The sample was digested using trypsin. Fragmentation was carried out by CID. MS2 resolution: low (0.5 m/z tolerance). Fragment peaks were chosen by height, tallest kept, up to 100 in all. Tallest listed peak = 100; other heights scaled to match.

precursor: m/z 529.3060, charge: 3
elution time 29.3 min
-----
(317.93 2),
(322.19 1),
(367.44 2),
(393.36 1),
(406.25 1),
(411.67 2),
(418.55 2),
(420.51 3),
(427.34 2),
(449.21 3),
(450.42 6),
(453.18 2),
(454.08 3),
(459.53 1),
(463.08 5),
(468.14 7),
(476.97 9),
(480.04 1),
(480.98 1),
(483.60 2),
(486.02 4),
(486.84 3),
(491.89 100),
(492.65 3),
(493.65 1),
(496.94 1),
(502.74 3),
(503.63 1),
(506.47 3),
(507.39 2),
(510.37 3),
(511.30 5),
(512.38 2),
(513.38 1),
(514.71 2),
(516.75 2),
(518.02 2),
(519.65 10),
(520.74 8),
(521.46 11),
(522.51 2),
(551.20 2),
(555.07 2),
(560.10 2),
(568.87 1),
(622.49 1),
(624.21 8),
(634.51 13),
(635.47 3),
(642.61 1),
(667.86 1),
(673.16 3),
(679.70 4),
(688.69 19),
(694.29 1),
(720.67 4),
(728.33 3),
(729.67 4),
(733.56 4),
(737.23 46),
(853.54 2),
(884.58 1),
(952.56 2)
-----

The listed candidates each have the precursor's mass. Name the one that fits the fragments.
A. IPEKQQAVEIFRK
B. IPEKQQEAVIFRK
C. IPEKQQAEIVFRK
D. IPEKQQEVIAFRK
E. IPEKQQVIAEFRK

IPEKQQEVIAFRK, candidate D. Count the b and y ions that match: 10 for A, 15 for B, 11 for C, 18 for D and 9 for E.

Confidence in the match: 0.99
Peak assignments: 367.44 = y6++; 476.97 = b8++; 491.89 = y12+++; 521.46 = y4; 522.51 = y4 isotope; 624.21 = y10++; 634.51 = y5; 635.47 = y5 isotope; 688.69 = y11++; 720.67 = b12++; 733.56 = y6; 737.23 = y12++; 952.56 = b8